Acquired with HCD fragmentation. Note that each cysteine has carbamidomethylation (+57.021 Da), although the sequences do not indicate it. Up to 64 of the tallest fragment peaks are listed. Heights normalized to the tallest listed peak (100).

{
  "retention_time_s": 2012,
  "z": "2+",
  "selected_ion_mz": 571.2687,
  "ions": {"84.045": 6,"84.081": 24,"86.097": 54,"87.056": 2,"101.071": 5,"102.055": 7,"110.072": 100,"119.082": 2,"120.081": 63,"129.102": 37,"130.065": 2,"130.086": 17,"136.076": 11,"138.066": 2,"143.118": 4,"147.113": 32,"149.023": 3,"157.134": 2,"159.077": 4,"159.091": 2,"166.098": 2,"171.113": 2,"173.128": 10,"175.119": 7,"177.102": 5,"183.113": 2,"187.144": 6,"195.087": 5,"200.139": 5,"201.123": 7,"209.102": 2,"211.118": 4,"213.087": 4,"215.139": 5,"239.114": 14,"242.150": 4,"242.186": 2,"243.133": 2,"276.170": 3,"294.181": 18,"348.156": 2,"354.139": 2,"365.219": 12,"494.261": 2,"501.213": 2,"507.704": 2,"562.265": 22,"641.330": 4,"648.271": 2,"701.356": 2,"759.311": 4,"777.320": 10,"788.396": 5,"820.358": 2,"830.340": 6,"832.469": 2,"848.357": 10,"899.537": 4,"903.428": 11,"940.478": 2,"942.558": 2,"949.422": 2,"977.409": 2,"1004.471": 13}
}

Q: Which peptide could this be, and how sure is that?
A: {"HTDFFEAFK": 0.99}

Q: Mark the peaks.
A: imm E-H2O = 84.05, imm K-NH3 = 84.08, imm E = 102.06, imm H = 110.07, imm F = 120.08, y1-H2O = 129.10, y1-NH3 = 130.09, y1 = 147.11, a2 = 211.12, b2 = 239.11, y2-H2O = 276.17, y2 = 294.18, FEA internal = 348.16, b3 = 354.14, y3 = 365.22, y4 = 494.26, b4 = 501.21, precursor-H2O(2+) = 562.27, y5 = 641.33, b5 = 648.27, b6-H2O = 759.31, b6 = 777.32, y6 = 788.40, a7 = 820.36, b7-H2O = 830.34, b7 = 848.36, y7 = 903.43, b8-H2O = 977.41, y8 = 1004.47

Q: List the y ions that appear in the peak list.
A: y1, y2, y3, y4, y5, y6, y7 and y8.

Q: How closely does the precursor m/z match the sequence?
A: The calculated m/z equals 571.2693; accordingly, the error equals -1.0 ppm.

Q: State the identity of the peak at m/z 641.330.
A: The signal at m/z 641.330 is annotated y5: the last 5 residues (FEAFK), charge 1+.

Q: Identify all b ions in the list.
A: b2, b3, b4, b5, b6 and b7.